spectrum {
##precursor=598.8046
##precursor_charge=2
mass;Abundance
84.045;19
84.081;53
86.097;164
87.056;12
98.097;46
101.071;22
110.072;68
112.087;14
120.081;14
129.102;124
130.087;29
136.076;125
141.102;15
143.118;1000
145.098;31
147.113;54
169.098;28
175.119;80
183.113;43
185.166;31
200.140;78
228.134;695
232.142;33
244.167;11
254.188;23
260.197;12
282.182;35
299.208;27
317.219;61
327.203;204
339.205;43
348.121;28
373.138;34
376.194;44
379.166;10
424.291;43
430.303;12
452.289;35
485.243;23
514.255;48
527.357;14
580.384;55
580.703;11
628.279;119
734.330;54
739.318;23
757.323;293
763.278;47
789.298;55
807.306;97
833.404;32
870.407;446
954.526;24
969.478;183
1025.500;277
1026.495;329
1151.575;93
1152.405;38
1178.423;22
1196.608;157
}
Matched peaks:
mz,ion
175.119,y1
376.194,y3
628.279,y5
757.323,y6
379.166,y6++
870.407,y7
969.478,y8
485.243,y8++
1026.495,y9
228.134,b2
327.203,b3
739.318,y6-H2O
143.118,a1
200.140,a2
299.208,a3
1196.608,p
84.045,imm E-H2O
86.097,imm L/I
87.056,imm N
110.072,imm H
112.087,imm R-NH3
Potential peptides:
  [+57.0215]-LGVIEDHSNR (0.85)
Modified residues: carbamidomethylation on the N-terminus
Chemical formula: C49H81N17O18
Matched intensity: 68%
Bond coverage: 7 of 9
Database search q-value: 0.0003
From protein: Endoplasmin (Hsp90b1, P08113)
Protein's organism: Mus musculus
Neutral mass: 1195.595 Da
Order not fixed by the main ion series: D6-H7, S8-N9

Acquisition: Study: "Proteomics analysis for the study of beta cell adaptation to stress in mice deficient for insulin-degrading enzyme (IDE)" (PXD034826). Taxonomy: Mus musculus. Recorded for this sample: strain: NOD; material: pancreatic islets. Enzyme used for proteolysis: trypsin. The peptides were measured on timsTOF. Where isotope peaks gave a fragment's charge, it was converted to its singly charged m/z.